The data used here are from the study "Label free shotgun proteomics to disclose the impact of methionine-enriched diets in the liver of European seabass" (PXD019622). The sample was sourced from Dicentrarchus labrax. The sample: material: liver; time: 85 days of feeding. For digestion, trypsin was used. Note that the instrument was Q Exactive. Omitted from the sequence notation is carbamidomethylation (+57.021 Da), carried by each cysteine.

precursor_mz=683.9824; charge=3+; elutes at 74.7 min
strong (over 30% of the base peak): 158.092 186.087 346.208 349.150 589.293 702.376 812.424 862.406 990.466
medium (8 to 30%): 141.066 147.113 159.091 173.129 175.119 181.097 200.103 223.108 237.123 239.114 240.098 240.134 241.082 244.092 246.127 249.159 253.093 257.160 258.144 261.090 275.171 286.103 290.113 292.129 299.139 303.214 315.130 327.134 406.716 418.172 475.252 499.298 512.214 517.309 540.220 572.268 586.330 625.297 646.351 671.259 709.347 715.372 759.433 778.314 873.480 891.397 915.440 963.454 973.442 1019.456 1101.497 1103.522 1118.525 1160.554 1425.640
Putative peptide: NAYYIGSYQQCINEAQK
Posterior probability: 0.99
Elemental formula: C89H132N24O30S
Calculated monoisotopic mass: 2048.9262 Da
Residues the ladder does not order: N1-A2, G6-Y8
Fragment matches: 349.150 [b3], 862.406 [y7], 589.293 [y5], 158.092 [a2], 186.087 [b2], 346.208 [y3], 702.376 [y6], 990.466 [y8], 973.442 [y8-NH3], 147.113 [y1], 299.139 [int(YY-CO)], 512.214 [b4], 292.129 [int(YQ)], 258.144 [y2-NH3], 475.252 [y4], 244.092 [int(NE)], 327.134 [int(YY)], 275.171 [y2], 1101.497 [y9-NH3], 257.160 [y2-H2O], 1118.525 [y9], 315.130 [int(NEA)], 1425.640 [y12], 200.103 [int(AQ)], 625.297 [b5], 572.268 [y5-NH3]